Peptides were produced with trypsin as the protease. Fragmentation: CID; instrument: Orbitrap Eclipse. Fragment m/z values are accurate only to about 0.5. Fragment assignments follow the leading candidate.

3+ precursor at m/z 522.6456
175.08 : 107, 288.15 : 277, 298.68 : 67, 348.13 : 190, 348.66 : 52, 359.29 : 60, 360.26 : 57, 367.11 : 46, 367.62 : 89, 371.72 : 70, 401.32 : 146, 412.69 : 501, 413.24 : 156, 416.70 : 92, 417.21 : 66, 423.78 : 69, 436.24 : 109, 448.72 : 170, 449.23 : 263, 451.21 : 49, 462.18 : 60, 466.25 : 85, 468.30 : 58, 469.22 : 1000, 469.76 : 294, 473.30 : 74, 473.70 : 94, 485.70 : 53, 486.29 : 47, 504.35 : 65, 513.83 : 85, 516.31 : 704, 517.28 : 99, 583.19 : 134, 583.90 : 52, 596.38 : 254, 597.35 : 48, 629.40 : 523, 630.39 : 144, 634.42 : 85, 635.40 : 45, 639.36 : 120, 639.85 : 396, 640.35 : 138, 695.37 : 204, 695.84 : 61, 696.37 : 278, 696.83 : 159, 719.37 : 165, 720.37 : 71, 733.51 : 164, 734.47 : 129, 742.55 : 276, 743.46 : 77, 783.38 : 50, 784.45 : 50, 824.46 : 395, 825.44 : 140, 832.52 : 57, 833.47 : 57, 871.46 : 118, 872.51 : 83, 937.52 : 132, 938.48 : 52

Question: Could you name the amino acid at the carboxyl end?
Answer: R, arginine.

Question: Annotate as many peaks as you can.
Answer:
y1 +R	175.08
y2 +I	288.15
y3 +L	401.32
y4 +D	516.31
y5 +L	629.40
y6 +L	742.55
y6++	371.72
y7 +E	871.46
y7++	436.24
y8++ +V	485.70
b1 +(+304.21)-Y	468.30
b2 +Q	596.38
b3 +V	695.37
b4 +E	824.46
b4++	412.69
b5 +L	937.52
b5++	469.22
b7++ +LD	583.19
b8++ +L	639.85
b9++ +I	696.37
y4 iso1	517.28
b2 iso1	597.35
y5 iso1	630.39
y6 iso1	743.46
b4 iso1	825.44
y7 iso1	872.51
b5 iso1	938.48

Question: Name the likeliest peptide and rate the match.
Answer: (+304.21)-YQVELLDLIR
How sure: confident, 99%

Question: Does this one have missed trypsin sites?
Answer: No site was missed.

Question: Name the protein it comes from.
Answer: Ferric hydroxamate ABC transporter, ATP-binding protein FhuC (KY5_0693c, A0A291Q1V5), residues 189 to 198.

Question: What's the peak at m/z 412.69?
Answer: Identity of m/z 412.69: b4++ - the first 4 residues (YQVE), charge 2+.

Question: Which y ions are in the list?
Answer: y1, y2, y3, y4, y5, y6, y7 and y8.